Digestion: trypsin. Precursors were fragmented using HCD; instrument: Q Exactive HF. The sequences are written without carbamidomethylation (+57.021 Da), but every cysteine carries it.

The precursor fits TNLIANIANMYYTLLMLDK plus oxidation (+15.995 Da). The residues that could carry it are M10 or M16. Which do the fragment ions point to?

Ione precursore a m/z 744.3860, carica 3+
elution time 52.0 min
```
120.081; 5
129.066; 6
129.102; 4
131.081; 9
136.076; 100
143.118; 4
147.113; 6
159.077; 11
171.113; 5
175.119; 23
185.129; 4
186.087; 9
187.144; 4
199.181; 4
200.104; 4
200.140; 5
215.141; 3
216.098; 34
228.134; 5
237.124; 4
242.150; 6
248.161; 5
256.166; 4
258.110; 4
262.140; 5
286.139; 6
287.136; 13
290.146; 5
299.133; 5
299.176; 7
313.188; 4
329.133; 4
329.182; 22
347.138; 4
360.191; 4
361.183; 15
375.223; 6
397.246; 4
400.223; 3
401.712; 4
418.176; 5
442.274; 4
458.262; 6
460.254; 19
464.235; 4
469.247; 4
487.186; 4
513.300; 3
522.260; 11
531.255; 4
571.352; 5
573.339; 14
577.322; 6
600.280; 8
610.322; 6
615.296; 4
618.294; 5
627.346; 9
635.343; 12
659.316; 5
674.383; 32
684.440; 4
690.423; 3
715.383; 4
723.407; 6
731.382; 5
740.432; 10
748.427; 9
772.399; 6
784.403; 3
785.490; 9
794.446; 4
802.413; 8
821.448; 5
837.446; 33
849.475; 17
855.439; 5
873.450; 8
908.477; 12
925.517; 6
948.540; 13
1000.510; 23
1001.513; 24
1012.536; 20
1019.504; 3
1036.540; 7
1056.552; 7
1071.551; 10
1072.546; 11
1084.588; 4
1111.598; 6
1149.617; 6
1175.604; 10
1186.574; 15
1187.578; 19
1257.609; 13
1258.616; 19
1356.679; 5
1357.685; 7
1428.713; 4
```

y5 at 635.343, y7 at 849.475 and y8 at 1012.536 can be matched with the modification on M16, but not with it on M10. M16 bears the modification, and the peptide is TNLIANIANMYYTLLM(+15.99)LDK.

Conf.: 99%
Peak annotations: 147.113 is y1, 262.140 is y2, 375.223 is y3, 522.260 is y4, 635.343 is y5, 748.427 is y6, 849.475 is y7, 1012.536 is y8, 1175.604 is y9, 216.098 is b2, 329.182 is b3, 513.300 is b5, 627.346 is b6, 740.432 is b7, 925.517 is b9, 1056.552 is b10, 129.102 is y1-H2O, 458.262 is y4-CH4SO, 948.540 is y8-CH4SO, 1111.598 is y9-CH4SO, 1356.679 is y11-CH4SO, 610.322 is b6-NH3, 723.407 is b7-NH3, 794.446 is b8-NH3, 908.477 is b9-NH3, 136.076 is immonium Y, 1357.685 is y11-CH4SO iso1